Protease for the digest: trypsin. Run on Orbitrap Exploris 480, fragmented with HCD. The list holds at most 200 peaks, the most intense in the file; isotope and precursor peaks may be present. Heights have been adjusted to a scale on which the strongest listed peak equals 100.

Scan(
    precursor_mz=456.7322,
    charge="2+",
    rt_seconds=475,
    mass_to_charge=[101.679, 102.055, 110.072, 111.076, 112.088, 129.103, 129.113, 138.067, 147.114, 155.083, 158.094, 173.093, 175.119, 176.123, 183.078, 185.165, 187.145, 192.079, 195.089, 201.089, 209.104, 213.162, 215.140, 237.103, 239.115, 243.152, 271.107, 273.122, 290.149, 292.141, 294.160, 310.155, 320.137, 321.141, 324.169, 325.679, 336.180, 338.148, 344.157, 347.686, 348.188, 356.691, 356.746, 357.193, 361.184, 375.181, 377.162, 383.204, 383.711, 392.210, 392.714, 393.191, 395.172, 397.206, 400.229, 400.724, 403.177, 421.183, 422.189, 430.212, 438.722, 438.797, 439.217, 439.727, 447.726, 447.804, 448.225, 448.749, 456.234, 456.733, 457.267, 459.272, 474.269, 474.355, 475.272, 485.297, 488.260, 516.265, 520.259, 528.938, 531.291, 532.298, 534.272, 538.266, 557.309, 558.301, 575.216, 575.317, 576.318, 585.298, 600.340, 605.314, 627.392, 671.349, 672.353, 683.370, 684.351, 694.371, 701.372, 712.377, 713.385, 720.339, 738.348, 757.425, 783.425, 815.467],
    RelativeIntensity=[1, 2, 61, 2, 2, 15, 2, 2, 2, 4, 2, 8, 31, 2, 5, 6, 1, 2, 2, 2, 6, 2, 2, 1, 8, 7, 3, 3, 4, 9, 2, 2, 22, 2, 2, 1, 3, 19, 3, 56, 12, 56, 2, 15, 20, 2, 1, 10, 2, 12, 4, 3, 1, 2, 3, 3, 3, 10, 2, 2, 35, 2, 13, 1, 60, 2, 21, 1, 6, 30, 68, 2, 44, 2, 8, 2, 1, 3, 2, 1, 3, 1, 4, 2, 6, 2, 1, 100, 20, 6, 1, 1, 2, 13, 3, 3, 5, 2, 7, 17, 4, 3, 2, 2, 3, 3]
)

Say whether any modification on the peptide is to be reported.
None.

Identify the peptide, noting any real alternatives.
{"EAHTLADR": "99%"}

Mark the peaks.
mz,ion
102.055,a1
110.072,immonium H
111.076,immonium H M+1
112.088,immonium R-NH3
129.113,immonium R
158.094,y1-NH3
173.093,a2
175.119,y1
176.123,y1 M+1
183.078,b2-H2O
187.145,internal TL-CO
201.089,b2
209.104,internal AH
215.140,internal TL
239.115,internal HT
273.122,y2-NH3
290.149,y2
310.155,a3
320.137,b3-H2O
321.141,b3-H2O M+1
338.148,b3
344.157,y3-NH3
347.686,y6-H2O²⁺
348.188,y6-H2O²⁺ M+1
356.691,y6²⁺
357.193,y6²⁺ M+1
361.184,y3
383.204,y7-H2O²⁺
392.210,y7²⁺
392.714,y7²⁺ M+1
421.183,b4-H2O
422.189,b4-H2O M+1
447.726,precursor-H2O²⁺
448.225,precursor-H2O²⁺ M+1
456.733,precursor²⁺
474.269,y4
475.272,y4 M+1
534.272,b5-H2O
557.309,y5-H2O
575.317,y5
576.318,y5 M+1
605.314,b6-H2O
694.371,y6-H2O
712.377,y6
713.385,y6 M+1
720.339,b7-H2O
738.348,b7